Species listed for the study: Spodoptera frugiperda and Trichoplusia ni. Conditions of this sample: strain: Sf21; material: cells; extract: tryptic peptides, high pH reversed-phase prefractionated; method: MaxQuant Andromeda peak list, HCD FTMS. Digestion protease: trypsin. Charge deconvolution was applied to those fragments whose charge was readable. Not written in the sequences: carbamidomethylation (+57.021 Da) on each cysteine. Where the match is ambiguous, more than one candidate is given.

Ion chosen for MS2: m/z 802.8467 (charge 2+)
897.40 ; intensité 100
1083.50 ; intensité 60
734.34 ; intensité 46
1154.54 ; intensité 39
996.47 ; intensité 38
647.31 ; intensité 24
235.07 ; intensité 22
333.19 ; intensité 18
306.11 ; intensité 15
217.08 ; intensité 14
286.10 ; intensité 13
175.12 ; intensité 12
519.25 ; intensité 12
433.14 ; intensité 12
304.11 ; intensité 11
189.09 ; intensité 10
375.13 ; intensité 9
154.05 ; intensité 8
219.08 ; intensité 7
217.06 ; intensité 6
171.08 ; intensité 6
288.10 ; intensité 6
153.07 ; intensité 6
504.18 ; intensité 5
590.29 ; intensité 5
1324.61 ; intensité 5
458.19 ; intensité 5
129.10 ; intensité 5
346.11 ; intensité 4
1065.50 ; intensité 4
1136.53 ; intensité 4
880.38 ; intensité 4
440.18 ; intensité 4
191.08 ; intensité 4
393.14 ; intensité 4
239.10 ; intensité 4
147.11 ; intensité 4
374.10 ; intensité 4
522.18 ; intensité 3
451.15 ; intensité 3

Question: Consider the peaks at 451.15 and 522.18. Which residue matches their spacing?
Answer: Delta = 71.03; match: alanine (A) (residue mass 71.04).

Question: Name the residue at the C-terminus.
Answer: It is arginine (R).

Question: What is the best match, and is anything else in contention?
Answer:
- SESM[+15.9949]ASVYSGAGEGTR 99%

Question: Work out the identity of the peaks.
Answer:
  175.12 y1+
  189.09 a2+
  191.08 int M[+15.9949]A-CO
  217.06 int SM[+15.9949]-H2O
  217.08 b2+
  219.08 int M[+15.9949]A
  235.07 int SM[+15.9949]
  286.10 b3-H2O+
  288.10 int SM[+15.9949]A-H2O
  304.11 b3+
  306.11 int SM[+15.9949]A
  333.19 y3+
  393.14 int SM[+15.9949]AS
  433.14 b4-H2O+
  451.15 b4+
  458.19 b5-CH4SO+
  504.18 b5-H2O+
  519.25 y5+
  522.18 b5+
  590.29 y6+
  647.31 y7+
  734.34 y8+
  880.38 y9-NH3+
  897.40 y9+
  996.47 y10+
  1065.50 y11-H2O+
  1083.50 y11+
  1136.53 y12-H2O+
  1154.54 y12+
  1324.61 y14-CH4SO+